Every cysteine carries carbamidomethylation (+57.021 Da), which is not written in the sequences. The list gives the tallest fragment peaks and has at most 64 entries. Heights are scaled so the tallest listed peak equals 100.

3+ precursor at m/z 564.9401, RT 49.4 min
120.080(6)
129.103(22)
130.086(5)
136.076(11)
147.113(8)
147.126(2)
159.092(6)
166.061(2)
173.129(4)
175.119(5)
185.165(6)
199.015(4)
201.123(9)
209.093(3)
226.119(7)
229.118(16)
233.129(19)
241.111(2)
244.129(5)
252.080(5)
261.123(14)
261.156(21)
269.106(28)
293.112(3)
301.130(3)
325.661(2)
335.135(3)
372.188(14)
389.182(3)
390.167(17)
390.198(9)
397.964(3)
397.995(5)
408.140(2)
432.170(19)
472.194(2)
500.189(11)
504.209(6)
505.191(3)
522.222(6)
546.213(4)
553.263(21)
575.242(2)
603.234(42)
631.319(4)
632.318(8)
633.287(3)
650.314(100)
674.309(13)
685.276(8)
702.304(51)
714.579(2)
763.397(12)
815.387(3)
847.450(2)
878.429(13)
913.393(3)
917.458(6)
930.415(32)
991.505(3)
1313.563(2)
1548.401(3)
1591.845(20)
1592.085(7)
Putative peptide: MHYNGVLDLPYENK
Estimated confidence: 0.99
PTMs: none | Chemical formula: C76H113N19O23S | Theoretical neutral mass: 1691.7977 Da | Cleavages seen: 12 of 13 | Neutral mass: 1691.798 Da | Stretches of unproven order: M1-H2
Ion assignments:
* 129.103 = y1-H2O
* 130.086 = y1-NH3
* 136.076 = imm(Y)
* 147.113 = y1
* 201.123 = internal LD-CO
* 229.118 = internal LD
* 233.129 = internal PY-CO
* 241.111 = a2
* 244.129 = y2-NH3
* 261.123 = internal PY
* 261.156 = y2
* 269.106 = b2
* 293.112 = b5-H2O^2
* 301.130 = internal HY
* 325.661 = y5^2
* 335.135 = internal YNG
* 372.188 = y3-H2O
* 390.167 = internal PYE
* 390.198 = y3
* 432.170 = b3
* 472.194 = internal HYNG
* 504.209 = internal PYEN
* 546.213 = b4
* 553.263 = y4
* 575.242 = a5
* 603.234 = b5
* 631.319 = y11^2
* 633.287 = y5-NH3
* 650.314 = y5
* 674.309 = a6
* 685.276 = b6-NH3
* 702.304 = b6
* 763.397 = y6
* 815.387 = b7
* 878.429 = y7
* 913.393 = b8-NH3
* 930.415 = b8
* 991.505 = y8

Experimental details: Organism(s): Schistosoma mansoni. Recorded for this sample: material: esophageal fragment; time: adult, 45 days after mouse infection. The protein sample was treated with trypsin for digestion.